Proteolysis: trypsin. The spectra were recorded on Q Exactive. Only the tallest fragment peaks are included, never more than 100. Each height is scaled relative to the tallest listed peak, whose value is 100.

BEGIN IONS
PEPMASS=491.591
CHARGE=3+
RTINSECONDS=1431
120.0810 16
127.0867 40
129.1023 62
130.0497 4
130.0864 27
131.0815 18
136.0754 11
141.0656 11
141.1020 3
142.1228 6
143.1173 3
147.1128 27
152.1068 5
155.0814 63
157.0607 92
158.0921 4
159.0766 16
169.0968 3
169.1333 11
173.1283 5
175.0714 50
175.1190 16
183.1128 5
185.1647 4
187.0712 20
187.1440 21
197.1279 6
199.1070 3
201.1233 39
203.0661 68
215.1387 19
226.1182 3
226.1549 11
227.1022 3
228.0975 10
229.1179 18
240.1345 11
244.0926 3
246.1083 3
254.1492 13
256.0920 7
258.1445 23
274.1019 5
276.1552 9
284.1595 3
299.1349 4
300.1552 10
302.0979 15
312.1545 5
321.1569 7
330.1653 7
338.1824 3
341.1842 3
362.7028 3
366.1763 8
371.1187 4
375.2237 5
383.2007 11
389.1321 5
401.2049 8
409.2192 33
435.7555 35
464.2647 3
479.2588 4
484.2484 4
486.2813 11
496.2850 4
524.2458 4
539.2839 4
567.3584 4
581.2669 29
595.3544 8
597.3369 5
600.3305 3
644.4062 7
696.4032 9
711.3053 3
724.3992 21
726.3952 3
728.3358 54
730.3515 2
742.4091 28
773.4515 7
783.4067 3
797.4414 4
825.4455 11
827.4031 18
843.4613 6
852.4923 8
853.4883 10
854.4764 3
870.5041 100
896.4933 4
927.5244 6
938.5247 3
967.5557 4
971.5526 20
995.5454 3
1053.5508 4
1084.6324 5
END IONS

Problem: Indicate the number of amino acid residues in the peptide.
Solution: Length: 13 residues.

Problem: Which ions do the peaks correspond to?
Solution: 147.1128 y1+ +K | 276.1552 y2+ +E | 375.2237 y3+ +V | 644.4062 y5+ +RI | 773.4515 y6+ +E | 870.5041 y7+ +P | 435.7555 y7++ | 971.5526 y8+ +T | 486.2813 y8++ | 1084.6324 y9+ +L | 600.3305 y10++ +D | 203.0661 b2+ +SD | 274.1019 b3+ +A | 389.1321 b4+ +D | 129.1023 y1-H2O+ | 130.0864 y1-NH3+ | 258.1445 y2-H2O+ | 852.4923 y7-H2O+ | 256.0920 b3-H2O+ | 371.1187 b4-H2O+ | 175.0714 a2+ | 246.1083 a3+ | 300.1552 ADL internal | 302.0979 DAD internal | 312.1545 DLT-H2O internal | 330.1653 DLT internal | 383.2007 PER internal | 401.2049 ADLT internal | 484.2484 TPER internal | 496.2850 PERI internal | 595.3544 PERIV internal | 724.3992 PERIVE internal

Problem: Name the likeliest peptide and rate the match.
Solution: SDADLTPERIVEK (confident)

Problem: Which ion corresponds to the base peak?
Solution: m/z: 870.5041 | Ion: y7+ | Description: the last 7 residues (PERIVEK), charge 1+

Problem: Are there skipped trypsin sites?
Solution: 1 altogether: after R9.